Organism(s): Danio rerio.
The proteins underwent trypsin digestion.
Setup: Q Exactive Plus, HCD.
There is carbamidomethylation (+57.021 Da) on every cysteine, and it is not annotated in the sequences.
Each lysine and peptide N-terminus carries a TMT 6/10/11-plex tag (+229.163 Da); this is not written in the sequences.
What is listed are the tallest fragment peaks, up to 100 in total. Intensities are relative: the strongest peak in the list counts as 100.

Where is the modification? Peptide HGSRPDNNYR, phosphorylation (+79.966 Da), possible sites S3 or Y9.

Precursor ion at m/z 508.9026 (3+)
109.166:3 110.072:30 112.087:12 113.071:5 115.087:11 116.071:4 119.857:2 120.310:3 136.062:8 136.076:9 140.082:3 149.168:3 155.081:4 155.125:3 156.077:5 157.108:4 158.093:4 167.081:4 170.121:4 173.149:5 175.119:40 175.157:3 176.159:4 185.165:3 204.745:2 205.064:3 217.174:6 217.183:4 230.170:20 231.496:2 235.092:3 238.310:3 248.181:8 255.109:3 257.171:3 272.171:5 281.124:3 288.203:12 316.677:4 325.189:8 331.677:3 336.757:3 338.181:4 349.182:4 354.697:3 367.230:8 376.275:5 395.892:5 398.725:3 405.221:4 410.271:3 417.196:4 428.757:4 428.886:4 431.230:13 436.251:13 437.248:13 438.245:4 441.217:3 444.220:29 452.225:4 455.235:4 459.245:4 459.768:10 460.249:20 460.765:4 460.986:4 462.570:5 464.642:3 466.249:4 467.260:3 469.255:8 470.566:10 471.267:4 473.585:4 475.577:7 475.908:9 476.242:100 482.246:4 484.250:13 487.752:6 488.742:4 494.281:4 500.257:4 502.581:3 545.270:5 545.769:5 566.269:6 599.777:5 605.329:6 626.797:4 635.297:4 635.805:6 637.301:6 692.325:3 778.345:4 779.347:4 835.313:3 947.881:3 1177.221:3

The fragment evidence, y3 at 452.225, y4 at 566.269 and y6 at 778.345, agrees with S3 but not with Y9. S3 is the site: HGS(+79.97)RPDNNYR.

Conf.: firm
Assigned peaks:
m/z 110.072: H immonium
m/z 112.087: R-NH3 immonium
m/z 136.076: Y immonium
m/z 157.108: y1-H2O
m/z 158.093: y1-NH3
m/z 175.119: y1
m/z 230.170: cleaved tag
m/z 325.189: b4-H3PO4++
m/z 338.181: y2
m/z 367.230: b1
m/z 431.230: b6-H3PO4++
m/z 452.225: y3
m/z 476.242: parent-H3PO4+++
m/z 545.270: b8-H3PO4++
m/z 545.769: b8-H3PO4++ 13C
m/z 566.269: y4
m/z 778.345: y6